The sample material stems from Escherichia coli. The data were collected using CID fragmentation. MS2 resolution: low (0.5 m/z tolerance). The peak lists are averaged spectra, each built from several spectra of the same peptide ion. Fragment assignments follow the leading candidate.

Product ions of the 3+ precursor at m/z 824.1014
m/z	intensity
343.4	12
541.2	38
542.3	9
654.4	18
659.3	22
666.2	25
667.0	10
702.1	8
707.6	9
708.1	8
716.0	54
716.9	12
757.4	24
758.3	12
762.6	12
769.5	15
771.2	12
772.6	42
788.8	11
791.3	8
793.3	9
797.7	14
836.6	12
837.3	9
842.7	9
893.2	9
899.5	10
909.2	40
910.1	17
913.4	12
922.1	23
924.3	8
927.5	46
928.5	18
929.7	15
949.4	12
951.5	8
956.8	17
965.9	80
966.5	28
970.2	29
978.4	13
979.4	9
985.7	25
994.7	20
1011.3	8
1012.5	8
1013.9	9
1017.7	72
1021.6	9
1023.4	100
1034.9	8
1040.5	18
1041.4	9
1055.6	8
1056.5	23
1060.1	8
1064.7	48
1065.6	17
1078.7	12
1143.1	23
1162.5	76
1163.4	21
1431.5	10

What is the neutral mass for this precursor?
Subtract 1.00728 from the m/z and multiply the result by 3: 2469.282 Da.

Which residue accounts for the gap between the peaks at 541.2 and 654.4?
The interval measures 113.2 and matches leucine or isoleucine (L/I), residue mass 113.1.

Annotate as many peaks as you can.
541.2 y5, 654.4 y6, 769.5 y7, 927.5 y9, 1040.5 y10, 666.2 b12++, 716.0 b13++, 772.6 b14++, 909.2 b17++, 965.9 b18++, 1013.9 b19++, 1064.7 b20++, 1162.5 b22++, 1055.6 b20-H2O++, 542.3 y5 13C, 928.5 y9 13C, 1041.4 y10 13C

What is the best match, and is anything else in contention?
{"IALLAM[Oxidation]YHDASEVLTGDLPTPVK": "very strong"}

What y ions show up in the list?
y5, y6, y7, y9 and y10.

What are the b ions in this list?
b12, b13, b14, b17, b18, b19, b20 and b22.

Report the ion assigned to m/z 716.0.
The identity of the m/z 716.0 peak is b13++: the first 13 residues (IALLAMYHDASEV), charge 2+.

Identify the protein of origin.
5'-deoxynucleotidase YfbR (yfbR, P76491), residues 61 to 83.